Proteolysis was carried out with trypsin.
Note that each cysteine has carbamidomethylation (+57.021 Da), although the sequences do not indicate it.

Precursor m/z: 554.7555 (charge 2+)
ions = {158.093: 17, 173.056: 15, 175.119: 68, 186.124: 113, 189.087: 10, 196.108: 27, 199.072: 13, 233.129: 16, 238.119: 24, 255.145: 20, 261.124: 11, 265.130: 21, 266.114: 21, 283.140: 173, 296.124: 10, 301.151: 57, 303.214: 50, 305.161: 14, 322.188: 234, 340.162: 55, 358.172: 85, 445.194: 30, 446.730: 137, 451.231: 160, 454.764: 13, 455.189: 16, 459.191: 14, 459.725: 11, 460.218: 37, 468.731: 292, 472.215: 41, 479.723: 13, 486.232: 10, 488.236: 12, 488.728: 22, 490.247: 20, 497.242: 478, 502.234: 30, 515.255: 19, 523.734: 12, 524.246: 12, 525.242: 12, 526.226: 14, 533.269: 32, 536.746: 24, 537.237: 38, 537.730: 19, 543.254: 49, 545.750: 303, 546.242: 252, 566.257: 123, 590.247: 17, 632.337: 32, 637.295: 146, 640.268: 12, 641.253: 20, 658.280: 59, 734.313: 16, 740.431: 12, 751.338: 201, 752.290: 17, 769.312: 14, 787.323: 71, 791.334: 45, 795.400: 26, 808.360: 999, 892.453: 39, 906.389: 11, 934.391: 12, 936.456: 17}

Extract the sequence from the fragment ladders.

The 2+ precursor ion, m/z 554.7555, has neutral mass 1107.496 Da.

y series | from C-terminus | start H2O + H+ (19.018):
y1 175.119: +156.101 = R
y2 322.188: +147.069 = F
y3 451.231: +129.043 = E
y4 566.257: +115.026 = D
y5 637.295: +71.038 = A
y6 751.338: +114.043 = N
y7 808.360: +57.022 = G
y8 936.456: +128.096 = K
Between the last y ion and the whole peptide (MH+): 172.05 = perhaps D + G (order unknown)

With a proton (1.007) as the starting point, the b ladder from the N-terminus reads:
b2 173.056: +172.049 = perhaps D + G (order unknown)
b3 301.151: +128.095 = K
b4 358.172: +57.021 = G
b5 472.215: +114.043 = N
b6 543.254: +71.039 = A
b7 658.280: +115.026 = D
b8 787.323: +129.043 = E
b9 934.391: +147.068 = F
End of the b ladder to MH+ - H2O: 156.10 = R

So far the sequence reads <172.049>KGNADEFR, with masses in place of the unread parts.

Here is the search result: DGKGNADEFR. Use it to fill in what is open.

Gap 172.049 -> DG (172.048)
Whole peptide: calculated 1107.495 Da, measured 1107.496.

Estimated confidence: confident, 99%
Interpreted peaks:
808.360,y_7+
497.242,y_9++
545.750,precursor-H2O++
468.731,y_8++
546.242,precursor-NH3++
322.188,y_2+
751.338,y_6+
283.140,b_3-H2O+
451.231,y_3+
637.295,y_5+
566.257,y_4+
186.124,GK internal
358.172,b_4+
787.323,b_8+
175.119,y_1+
658.280,b_7+
301.151,b_3+
340.162,b_4-H2O+
543.254,b_6+
791.334,y_7-NH3+
472.215,b_5+
460.218,y_8-NH3++
488.728,y_9-NH3++
641.253,b_7-NH3+
515.255,a_6+
936.456,y_8+
158.093,y_1-NH3+
455.189,b_5-NH3+
734.313,y_6-NH3+
173.056,b_2+
305.161,y_2-NH3+
769.312,b_8-H2O+
459.191,b_9-NH3++
526.226,b_6-NH3+
934.391,b_9+
640.268,b_7-H2O+
525.242,b_6-H2O+
488.236,y_9-H2O++
459.725,y_8-H2O++